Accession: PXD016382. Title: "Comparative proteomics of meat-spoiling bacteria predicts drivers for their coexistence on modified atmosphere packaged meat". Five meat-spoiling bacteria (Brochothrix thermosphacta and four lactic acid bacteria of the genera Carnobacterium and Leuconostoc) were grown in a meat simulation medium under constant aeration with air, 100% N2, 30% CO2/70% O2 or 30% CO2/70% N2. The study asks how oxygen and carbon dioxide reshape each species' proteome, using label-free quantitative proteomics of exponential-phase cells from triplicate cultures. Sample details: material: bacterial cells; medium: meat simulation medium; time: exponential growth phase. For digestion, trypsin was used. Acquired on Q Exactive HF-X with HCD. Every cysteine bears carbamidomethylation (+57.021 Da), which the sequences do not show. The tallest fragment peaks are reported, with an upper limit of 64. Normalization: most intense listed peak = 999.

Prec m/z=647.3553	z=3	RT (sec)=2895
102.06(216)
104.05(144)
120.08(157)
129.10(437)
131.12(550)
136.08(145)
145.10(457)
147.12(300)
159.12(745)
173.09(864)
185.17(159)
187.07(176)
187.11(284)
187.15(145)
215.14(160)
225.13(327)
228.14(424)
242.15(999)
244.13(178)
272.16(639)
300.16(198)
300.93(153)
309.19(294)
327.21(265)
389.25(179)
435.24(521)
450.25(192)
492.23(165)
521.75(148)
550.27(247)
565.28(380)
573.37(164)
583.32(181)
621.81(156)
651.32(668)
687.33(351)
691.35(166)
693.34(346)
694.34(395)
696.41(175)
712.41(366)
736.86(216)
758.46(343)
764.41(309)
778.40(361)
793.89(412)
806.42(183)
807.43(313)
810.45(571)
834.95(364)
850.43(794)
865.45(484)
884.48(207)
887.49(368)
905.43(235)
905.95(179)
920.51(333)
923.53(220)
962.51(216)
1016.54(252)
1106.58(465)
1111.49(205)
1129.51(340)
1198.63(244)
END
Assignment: TAVLGGDKGYITITDYPR (confidence 99%)
Modifications: none
Elemental formula: C87H138N22O28
Error: +20.1 ppm
Explained intensity: 31%
Bonds covered: 10 of 17
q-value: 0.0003
Observed mass: 1939.044 Da
Order not fixed by the main ion series: T1-A2, G5-K8, G9-Y10, Y16-R18
Peak identities: b2 173.09, y5 651.32, b3 272.16, y3 435.24, y7 865.45, a2 145.10, int(LGG) 228.14, y15 2+ 834.95, y14 2+ 778.40, y6 764.41, int(VLGG) 327.21, y4 550.27, y10 1198.63, b10 962.51, y16 2+ 884.48, immonium Y 136.08